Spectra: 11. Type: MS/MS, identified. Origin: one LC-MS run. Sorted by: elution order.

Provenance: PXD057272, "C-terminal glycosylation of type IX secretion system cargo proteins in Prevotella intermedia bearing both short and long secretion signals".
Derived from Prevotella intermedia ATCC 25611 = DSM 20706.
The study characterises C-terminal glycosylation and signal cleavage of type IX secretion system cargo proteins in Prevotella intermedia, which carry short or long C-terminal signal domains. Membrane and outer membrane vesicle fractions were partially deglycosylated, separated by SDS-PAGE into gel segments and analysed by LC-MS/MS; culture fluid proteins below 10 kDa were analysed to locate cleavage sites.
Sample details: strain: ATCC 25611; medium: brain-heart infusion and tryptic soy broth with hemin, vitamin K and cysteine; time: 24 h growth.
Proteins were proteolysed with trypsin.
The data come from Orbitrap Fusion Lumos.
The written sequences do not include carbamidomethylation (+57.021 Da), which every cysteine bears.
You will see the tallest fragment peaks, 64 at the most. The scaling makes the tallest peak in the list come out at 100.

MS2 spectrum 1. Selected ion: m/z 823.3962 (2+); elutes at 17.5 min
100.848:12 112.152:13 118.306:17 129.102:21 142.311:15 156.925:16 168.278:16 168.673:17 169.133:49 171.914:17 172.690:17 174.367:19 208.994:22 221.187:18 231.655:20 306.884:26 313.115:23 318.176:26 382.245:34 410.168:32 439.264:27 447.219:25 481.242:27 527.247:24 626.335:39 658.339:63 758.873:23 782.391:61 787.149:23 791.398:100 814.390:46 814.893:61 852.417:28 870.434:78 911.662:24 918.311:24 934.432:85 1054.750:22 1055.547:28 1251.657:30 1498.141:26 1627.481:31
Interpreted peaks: 129.10 y1-H2O | 313.12 b4-H2O | 318.18 y3 | 382.25 internal PVGK | 410.17 b5-H2O | 447.22 y4 | 527.25 b6 | 626.34 y12-CH4SO^2 | 658.34 y12^2 | 758.87 y15^2 | 791.40 b9-H2O | 814.39 p-H2O^2 | 814.89 p-NH3^2 | 870.43 y8-CH4SO | 934.43 y8 | 1055.55 y10-CH4SO
Possible identities:
  EGGSPVGKPM(+15.99)KDENGK 90%

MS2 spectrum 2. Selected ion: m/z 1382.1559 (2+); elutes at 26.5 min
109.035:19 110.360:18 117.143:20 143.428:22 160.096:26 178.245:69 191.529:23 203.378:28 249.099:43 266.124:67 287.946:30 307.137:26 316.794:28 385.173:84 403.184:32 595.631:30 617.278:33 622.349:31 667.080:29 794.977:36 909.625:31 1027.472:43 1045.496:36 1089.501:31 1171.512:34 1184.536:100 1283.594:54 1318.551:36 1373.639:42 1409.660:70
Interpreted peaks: 249.10 b2-NH3 | 266.12 b2 | 385.17 b3-H2O | 403.18 b3 | 617.28 b5 | 1027.47 b9-H2O | 1045.50 b9 | 1184.54 y10 | 1283.59 y11 | 1373.64 p-NH3^2 | 1409.66 b12
Possible identities:
  HQHVDNNTVINHAVGNCTSNQLYK 90%

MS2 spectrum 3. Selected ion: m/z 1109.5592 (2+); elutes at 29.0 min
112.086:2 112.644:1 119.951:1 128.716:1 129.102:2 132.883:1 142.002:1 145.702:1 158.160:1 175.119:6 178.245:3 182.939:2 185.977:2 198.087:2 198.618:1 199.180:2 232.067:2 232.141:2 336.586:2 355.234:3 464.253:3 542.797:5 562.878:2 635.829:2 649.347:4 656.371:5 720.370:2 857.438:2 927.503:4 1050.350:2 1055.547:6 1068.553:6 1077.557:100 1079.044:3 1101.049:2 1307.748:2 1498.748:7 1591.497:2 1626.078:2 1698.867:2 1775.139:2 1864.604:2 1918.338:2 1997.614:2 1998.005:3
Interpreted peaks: 112.09 imm R-NH3 | 175.12 y1 | 199.18 a2 | 355.23 b3 | 656.37 y6-CH4SO | 720.37 y6 | 857.44 b8 | 927.50 y8-CH4SO | 1077.56 p-CH4SO^2 | 1101.05 p-NH3^2 | 1498.75 b14 | 1698.87 b16
Possible identities:
  ILQSAQSEGVVDRDVTPTM(+15.99)R 90%

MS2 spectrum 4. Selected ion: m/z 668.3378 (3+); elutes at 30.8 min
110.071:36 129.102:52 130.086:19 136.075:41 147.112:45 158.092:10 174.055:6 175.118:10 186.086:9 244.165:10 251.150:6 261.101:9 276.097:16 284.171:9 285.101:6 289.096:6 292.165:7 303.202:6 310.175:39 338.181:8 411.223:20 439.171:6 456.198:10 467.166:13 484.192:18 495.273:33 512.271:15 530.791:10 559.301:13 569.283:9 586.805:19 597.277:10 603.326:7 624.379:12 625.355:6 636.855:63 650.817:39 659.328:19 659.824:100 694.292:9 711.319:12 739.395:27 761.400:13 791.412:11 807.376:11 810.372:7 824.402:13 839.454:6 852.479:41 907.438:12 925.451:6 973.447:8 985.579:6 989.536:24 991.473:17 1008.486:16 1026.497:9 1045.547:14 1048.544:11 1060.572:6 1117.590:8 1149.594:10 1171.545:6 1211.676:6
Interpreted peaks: 110.07 imm H | 129.10 y1-H2O | 130.09 y1-NH3 | 136.08 imm Y | 147.11 y1 | 284.17 y2 | 285.10 b2 | 624.38 y6 | 985.58 y9 | 1211.68 y11
Possible identities:
  HM(+15.99)SEKYPETFIGIAVHK 90%

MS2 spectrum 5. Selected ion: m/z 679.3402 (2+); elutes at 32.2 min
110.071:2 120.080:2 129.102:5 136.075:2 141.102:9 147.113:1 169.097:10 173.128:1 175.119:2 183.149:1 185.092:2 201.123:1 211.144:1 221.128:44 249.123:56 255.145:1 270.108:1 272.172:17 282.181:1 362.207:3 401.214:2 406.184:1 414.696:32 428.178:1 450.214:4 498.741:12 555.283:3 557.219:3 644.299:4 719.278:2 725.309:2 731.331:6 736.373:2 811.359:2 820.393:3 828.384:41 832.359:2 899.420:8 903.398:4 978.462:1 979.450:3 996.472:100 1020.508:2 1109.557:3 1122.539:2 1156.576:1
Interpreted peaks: 120.08 imm F | 141.10 internal PA-CO | 169.10 internal PA | 175.12 y1 | 183.15 internal IP-CO | 185.09 internal PS | 211.14 internal IP | 221.13 a2 | 249.12 b2 | 255.15 y2-NH3 | 272.17 y2 | 282.18 internal IPA | 362.21 b3 | 401.21 y3 | 406.18 y7-NH3^2 | 414.70 y7^2 | 428.18 internal PSNE | 450.21 y8^2 | 498.74 y9^2 | 555.28 y10^2 | 557.22 internal PSNEE | 644.30 y5 | 731.33 y6 | 811.36 y7-NH3 | 828.38 y7 | 899.42 y8 | 978.46 y9-H2O | 979.45 y9-NH3 | 996.47 y9 | 1109.56 y10
Possible identities:
  TFIPAPSNEEPR 99%

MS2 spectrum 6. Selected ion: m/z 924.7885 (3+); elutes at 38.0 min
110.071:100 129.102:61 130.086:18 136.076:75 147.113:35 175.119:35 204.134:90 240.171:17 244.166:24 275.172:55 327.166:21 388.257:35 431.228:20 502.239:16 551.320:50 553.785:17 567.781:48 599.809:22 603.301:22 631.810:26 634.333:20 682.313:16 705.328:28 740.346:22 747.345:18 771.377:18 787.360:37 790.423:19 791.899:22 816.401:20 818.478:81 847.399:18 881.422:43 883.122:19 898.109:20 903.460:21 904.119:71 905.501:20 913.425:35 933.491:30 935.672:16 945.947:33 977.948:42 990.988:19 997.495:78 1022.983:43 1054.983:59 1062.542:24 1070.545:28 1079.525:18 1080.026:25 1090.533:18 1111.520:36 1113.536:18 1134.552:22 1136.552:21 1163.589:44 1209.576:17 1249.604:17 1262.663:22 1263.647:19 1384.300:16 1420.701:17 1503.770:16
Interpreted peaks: 110.07 imm H | 129.10 y1-H2O | 130.09 y1-NH3 | 136.08 imm Y | 147.11 y1 | 204.13 y2 | 275.17 y3 | 388.26 y4 | 431.23 internal PGIY | 551.32 y5 | 567.78 b9^2 | 603.30 b10^2 | 631.81 b11^2 | 705.33 b12^2 | 747.35 b13-NH3^2 | 787.36 b6 | 818.48 y8 | 847.40 b15-NH3^2 | 903.46 p-CH4SO^3 | 913.43 b16^2 | 933.49 b8-CH4SO | 977.95 b17^2 | 997.50 b8 | 1054.98 b19^2 | 1062.54 y10 | 1111.52 b20^2 | 1134.55 b9 | 1163.59 y11 | 1249.60 b22^2 | 1262.66 y12 | 1503.77 y15-CH4SO
Possible identities:
  M(+15.99)EWRPAPLHAGM(+15.99)TVTDEPGIYLAGK 99%

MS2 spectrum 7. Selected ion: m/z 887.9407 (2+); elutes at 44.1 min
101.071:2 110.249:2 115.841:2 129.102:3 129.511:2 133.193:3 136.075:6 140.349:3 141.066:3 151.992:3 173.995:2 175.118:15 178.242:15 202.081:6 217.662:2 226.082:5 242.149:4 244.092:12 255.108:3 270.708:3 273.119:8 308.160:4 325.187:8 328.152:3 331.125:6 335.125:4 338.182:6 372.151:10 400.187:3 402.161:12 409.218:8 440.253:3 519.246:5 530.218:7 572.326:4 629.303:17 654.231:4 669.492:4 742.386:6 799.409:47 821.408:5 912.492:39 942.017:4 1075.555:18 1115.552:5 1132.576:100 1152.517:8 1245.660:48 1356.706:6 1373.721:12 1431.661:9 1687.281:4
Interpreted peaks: 101.07 imm Q | 136.08 imm Y | 141.07 b2-H2O | 175.12 y1 | 202.08 internal SN | 226.08 internal NE-H2O | 242.15 internal QL | 244.09 internal NE | 255.11 b3-H2O | 273.12 b3 | 331.13 internal SNE | 338.18 y2 | 372.15 internal NEQ | 402.16 b4 | 409.22 y3 | 530.22 b5 | 629.30 y5 | 742.39 y6 | 799.41 y7 | 912.49 y8 | 1075.56 y9 | 1115.55 y10-NH3 | 1132.58 y10 | 1245.66 y11 | 1373.72 y12
Possible identities:
  ASNEQLGYLGLGYAYR 99%

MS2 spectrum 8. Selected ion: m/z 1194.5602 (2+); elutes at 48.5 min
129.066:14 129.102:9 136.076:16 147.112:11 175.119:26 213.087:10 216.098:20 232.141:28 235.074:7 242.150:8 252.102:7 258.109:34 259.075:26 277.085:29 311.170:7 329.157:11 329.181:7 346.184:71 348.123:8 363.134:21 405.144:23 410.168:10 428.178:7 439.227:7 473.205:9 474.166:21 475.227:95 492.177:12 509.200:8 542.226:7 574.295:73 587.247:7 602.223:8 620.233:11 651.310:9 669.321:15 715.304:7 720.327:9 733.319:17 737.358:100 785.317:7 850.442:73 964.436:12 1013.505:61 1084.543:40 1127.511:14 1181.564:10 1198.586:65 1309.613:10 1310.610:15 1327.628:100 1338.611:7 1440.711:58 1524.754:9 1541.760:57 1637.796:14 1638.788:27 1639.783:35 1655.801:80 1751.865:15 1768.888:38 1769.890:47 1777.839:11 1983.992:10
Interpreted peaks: 129.07 b2 | 136.08 imm Y | 175.12 y1 | 216.10 internal SQ | 232.14 y2 | 235.07 internal M(+15.99)S | 242.15 internal QL | 258.11 b3 | 259.08 internal EM(+15.99)-H2O | 277.09 internal EM(+15.99) | 311.17 internal SQL-H2O | 329.16 y3-NH3 | 329.18 internal SQL | 346.18 y3 | 348.12 internal AEM(+15.99) | 363.13 internal M(+15.99)SQ | 405.14 b4 | 428.18 b5-CH4SO | 474.17 b5-H2O | 475.23 y4 | 492.18 b5 | 574.30 y5 | 602.22 b6-H2O | 620.23 b6 | 669.32 b7-CH4SO | 715.30 b7-H2O | 720.33 y6-NH3 | 733.32 b7 | 737.36 y6 | 850.44 y7 | 1013.51 y8 | 1084.54 y9 | 1181.56 y10-NH3 | 1198.59 y10 | 1309.61 y11-H2O | 1310.61 y11-NH3 | 1327.63 y11 | 1440.71 y12 | 1541.76 y13 | 1637.80 y14-H2O | 1638.79 y14-NH3 | 1639.78 y14-NH3 M+1 | 1655.80 y14 | 1751.87 y15-NH3 | 1768.89 y15 | 1769.89 y15 M+1 | 1983.99 y17
Possible identities:
  GAEM(+15.99)SQLNTIENAYLYVENGR 99%

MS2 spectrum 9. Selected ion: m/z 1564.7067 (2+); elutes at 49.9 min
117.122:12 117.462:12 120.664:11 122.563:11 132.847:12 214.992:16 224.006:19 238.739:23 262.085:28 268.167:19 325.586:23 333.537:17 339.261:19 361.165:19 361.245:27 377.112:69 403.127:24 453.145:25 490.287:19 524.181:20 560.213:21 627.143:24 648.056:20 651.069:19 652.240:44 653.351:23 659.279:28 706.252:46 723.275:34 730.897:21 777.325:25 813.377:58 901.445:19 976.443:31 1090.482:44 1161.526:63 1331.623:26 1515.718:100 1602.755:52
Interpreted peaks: 262.09 b2 | 361.25 y3 | 377.11 b3 | 453.15 internal CYE | 490.29 y4 | 524.18 b4 | 652.24 b6 | 653.35 y5 | 659.28 b7-CH4SO | 706.25 b7-NH3 | 723.28 b7 | 813.38 y6 | 976.44 y7 | 1090.48 y8 | 1161.53 y9 | 1331.62 y11 | 1515.72 y13 | 1602.76 y14
Possible identities:
  M(+15.99)NDFGAAVAQAGVDYSPSGIANYCYELTK 99%

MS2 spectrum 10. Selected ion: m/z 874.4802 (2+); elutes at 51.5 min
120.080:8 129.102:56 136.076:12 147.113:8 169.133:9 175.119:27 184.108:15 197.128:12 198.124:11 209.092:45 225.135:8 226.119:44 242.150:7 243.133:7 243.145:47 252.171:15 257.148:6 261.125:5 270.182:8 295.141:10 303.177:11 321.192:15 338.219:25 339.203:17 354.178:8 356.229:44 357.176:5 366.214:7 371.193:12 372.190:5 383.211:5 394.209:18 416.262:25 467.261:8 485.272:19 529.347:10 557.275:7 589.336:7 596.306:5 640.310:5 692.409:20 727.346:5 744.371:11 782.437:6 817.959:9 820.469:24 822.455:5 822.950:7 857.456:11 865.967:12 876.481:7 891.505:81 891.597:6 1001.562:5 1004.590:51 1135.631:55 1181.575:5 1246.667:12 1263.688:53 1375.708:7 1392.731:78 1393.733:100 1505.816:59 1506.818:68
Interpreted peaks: 136.08 imm Y | 175.12 y1 | 225.14 b2-H2O | 226.12 b2-NH3 | 242.15 internal LQ | 243.13 internal LE | 243.15 b2 | 303.18 y2 | 338.22 b3-H2O | 339.20 b3-NH3 | 356.23 b3 | 371.19 internal LEQ | 416.26 y3 | 467.26 b4-H2O | 485.27 b4 | 529.35 y4 | 596.31 b5-NH3 | 692.41 y5 | 727.35 b6-NH3 | 744.37 b6 | 820.47 y6 | 857.46 b7 | 865.97 p-NH3^2 | 891.51 y7 | 1004.59 y8 | 1135.63 y9 | 1246.67 y10-NH3 | 1263.69 y10 | 1375.71 y11-NH3 | 1392.73 y11 | 1393.73 y11 M+1 | 1505.82 y12 | 1506.82 y12 M+1
Possible identities:
  NKLEQMIAQYILQR 99%

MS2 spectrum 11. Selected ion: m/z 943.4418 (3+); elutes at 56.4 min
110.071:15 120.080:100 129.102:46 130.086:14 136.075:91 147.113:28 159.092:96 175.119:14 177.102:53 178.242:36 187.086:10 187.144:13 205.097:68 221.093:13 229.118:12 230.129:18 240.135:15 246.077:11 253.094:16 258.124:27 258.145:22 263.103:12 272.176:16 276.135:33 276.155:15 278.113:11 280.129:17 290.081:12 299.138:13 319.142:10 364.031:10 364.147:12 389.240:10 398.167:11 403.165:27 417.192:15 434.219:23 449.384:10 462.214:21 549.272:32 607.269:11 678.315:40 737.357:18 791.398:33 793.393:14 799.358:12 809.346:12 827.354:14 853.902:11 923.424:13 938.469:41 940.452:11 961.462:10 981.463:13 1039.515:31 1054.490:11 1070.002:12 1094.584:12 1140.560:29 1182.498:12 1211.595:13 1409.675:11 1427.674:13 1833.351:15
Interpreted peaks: 110.07 imm H | 120.08 imm F | 129.10 y1-H2O | 130.09 y1-NH3 | 147.11 y1 | 159.09 imm W | 177.10 a2 | 187.09 b2-H2O | 205.10 b2 | 229.12 internal LD | 253.09 internal HD | 258.12 b3-H2O | 258.15 y2-H2O | 276.14 b3 | 276.16 y2 | 290.08 internal EC | 389.24 y3 | 403.17 internal IEC | 434.22 a4 | 462.21 b4 | 549.27 y4 | 678.32 y5 | 791.40 y6 | 938.47 y7 | 940.45 y16^2 | 1039.52 y8 | 1070.00 y19^2 | 1140.56 y9 | 1211.60 y10 | 1409.68 y12-H2O | 1427.67 y12
Possible identities:
  GFAWLDTGTHDSLSEATTFIECIEK 99%